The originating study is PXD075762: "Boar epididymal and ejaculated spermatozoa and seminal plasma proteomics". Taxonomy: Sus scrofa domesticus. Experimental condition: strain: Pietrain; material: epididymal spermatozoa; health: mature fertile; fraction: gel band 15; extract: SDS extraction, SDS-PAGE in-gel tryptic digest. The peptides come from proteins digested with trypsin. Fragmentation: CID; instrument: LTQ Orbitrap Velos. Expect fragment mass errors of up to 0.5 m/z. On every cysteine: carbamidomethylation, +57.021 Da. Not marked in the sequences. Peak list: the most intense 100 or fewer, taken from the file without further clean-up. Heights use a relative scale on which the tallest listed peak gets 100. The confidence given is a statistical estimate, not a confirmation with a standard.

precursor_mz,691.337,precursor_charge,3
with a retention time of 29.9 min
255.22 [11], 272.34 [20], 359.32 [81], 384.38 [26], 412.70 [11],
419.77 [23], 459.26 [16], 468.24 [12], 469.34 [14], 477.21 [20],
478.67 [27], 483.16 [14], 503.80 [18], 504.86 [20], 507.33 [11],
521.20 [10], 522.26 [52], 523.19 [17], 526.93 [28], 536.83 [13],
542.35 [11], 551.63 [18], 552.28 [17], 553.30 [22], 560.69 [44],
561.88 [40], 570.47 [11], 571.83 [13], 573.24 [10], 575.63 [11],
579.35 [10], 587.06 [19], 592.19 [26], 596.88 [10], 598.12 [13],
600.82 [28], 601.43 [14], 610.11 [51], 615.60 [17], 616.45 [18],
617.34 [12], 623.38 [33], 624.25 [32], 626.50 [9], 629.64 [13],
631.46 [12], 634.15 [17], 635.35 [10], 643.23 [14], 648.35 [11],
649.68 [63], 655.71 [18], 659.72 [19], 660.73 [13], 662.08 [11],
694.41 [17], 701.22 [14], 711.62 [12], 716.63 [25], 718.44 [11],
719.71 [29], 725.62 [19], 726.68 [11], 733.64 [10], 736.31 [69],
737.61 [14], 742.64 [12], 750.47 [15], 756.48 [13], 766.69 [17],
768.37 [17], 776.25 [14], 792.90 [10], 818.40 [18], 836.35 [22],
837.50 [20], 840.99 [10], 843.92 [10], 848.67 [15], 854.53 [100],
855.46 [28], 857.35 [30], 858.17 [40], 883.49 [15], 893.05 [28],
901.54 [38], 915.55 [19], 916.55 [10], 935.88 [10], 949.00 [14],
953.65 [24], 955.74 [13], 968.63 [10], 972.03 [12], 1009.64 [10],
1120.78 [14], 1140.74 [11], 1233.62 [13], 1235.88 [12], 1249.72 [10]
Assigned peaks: 272.34 y2, 359.32 y3, 522.26 y4, 523.19 y4+i, 560.69 b12^2, 610.11 b13^2, 623.38 y5, 694.41 y6, 718.44 b8-18, 725.62 b15^2, 736.31 b8, 776.25 b16^2, 854.53 y7, 855.46 y7+i, 857.35 b17^2, 953.65 y8
Match: LHTQAGGAPTGQVCATYSPR [99%]
Molecular formula: C87H138N28O29S; Calculated monoisotopic mass: 2070.9905 Da; Cleavages seen: 8 of 19; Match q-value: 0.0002; Source protein: Chromosome 16 open reading frame 82 (C16orf82, A0A8W4FQC6)